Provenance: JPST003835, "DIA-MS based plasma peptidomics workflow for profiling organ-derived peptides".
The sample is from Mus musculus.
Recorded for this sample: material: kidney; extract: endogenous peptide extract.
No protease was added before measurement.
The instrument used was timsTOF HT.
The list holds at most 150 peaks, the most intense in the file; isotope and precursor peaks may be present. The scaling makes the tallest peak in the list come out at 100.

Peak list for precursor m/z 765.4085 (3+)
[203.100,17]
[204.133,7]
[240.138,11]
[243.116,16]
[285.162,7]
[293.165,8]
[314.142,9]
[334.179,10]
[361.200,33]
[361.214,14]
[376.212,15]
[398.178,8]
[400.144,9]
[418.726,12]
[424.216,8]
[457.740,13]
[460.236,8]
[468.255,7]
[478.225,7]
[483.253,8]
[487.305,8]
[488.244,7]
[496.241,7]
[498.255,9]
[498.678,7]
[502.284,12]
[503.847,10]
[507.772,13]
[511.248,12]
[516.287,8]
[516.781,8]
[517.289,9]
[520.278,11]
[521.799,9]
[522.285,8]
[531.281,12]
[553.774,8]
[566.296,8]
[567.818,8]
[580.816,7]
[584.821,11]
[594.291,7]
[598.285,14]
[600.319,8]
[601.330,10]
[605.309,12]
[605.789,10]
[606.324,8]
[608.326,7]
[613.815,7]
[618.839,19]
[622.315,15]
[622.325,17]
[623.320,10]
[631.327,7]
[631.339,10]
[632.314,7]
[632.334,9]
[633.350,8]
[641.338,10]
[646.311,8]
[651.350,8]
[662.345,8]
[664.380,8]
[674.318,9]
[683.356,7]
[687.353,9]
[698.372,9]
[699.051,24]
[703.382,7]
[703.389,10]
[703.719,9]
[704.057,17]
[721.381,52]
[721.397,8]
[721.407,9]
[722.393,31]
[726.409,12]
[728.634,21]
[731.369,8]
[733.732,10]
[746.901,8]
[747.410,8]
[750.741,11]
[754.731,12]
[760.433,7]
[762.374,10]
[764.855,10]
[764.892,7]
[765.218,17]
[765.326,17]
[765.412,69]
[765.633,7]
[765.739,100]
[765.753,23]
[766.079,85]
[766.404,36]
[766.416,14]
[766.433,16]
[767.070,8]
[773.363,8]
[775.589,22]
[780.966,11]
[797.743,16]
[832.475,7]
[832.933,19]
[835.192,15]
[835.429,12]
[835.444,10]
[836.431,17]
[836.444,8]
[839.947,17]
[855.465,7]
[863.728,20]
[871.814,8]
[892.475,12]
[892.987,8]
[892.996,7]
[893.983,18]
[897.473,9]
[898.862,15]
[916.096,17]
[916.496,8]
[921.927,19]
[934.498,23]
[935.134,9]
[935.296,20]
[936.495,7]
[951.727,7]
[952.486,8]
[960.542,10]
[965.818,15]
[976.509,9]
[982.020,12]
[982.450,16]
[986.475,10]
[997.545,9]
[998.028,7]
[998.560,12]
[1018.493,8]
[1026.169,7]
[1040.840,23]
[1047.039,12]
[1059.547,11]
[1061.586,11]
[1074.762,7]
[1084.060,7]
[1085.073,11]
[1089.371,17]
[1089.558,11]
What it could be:
* GENPIYKSAVTTVVNPKYEGK, probability 0.99
Modifications: none
Formula: C103H164N26O33
Error: +3.6 ppm
Bond coverage: 13 of 20
Protein: Integrin beta-1 (Itgb1, P09055)
Neutral mass: 2293.204 Da
Interpreted peaks:
204.133,y_2
361.200,y_6^2
478.225,y_4-H2O
483.253,a_5
496.241,y_4
511.248,b_5
517.289,y_9^2
567.818,y_10^2
606.324,y_5-H2O
622.315,b_12-H2O^2
631.327,b_12^2
674.318,b_6
703.382,y_6-H2O
703.389,y_13^2
721.381,y_6
746.901,y_14^2
835.429,y_7
892.475,y_16^2
916.496,y_8-H2O
934.498,y_8
997.545,y_18^2
1059.547,b_10